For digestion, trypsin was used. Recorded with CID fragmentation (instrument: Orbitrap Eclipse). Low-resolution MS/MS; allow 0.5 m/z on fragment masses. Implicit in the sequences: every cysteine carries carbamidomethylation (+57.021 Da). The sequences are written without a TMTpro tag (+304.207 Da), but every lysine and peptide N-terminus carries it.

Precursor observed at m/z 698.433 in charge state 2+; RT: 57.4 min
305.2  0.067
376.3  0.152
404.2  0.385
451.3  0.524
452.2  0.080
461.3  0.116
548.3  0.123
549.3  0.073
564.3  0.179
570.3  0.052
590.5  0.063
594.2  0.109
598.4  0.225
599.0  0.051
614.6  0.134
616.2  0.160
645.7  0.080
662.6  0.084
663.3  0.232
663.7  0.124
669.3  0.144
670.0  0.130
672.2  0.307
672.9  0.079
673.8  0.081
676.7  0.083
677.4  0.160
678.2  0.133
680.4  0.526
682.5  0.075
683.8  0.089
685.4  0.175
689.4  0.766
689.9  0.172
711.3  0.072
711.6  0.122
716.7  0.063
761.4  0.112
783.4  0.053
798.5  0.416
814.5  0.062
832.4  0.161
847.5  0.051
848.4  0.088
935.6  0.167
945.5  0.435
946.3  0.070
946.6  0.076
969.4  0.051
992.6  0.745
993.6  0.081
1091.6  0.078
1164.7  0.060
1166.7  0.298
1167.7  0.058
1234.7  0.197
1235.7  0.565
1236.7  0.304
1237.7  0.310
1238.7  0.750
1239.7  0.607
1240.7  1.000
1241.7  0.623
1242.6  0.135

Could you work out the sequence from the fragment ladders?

The neutral mass calculated from the precursor m/z 698.433 and charge 2+ is 1394.851 Da.

Beginning at water plus a proton (19.018), read the y ions from the C-terminus:
y1 451.3: +432.3 = K(+304.21)
y2 564.3: +113.0 = L/I
y4 798.5: +234.2 = perhaps A + Y, or F + S, or H + P, or M(+15.99) + S (order unknown)
y5 935.6: +137.1 = H
y6 992.6: +57.0 = G
MH+ minus the last y ion: 403.3 = V with the terminal +304.21

Reading the b ions from the N-terminus, with a proton (1.007) as the start:
b1 404.2: +403.2 = V with the terminal +304.21
b2 461.3: +57.1 = G
b3 598.4: +137.1 = H
b4 685.4: +87.0 = S
b5 832.4: +147.0 = F
b6 945.5: +113.1 = L/I
Last b ion to whole peptide (MH+, less water): 432.3 = K(+304.21)

The peptide comes out as VGHSFIK, calculated mass 1394.853 Da. Telling L from I takes more than these masses.

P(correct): 0.99
Peaks accounted for:
* 376.3 = a1
* 404.2 = b1
* 451.3 = y1
* 452.2 = y1 M+1
* 461.3 = b2
* 564.3 = y2
* 570.3 = a3
* 598.4 = b3
* 685.4 = b4
* 689.4 = parent-H2O++
* 798.5 = y4
* 814.5 = b5-H2O
* 832.4 = b5
* 935.6 = y5
* 945.5 = b6
* 946.3 = b6 M+1
* 992.6 = y6
* 993.6 = y6 M+1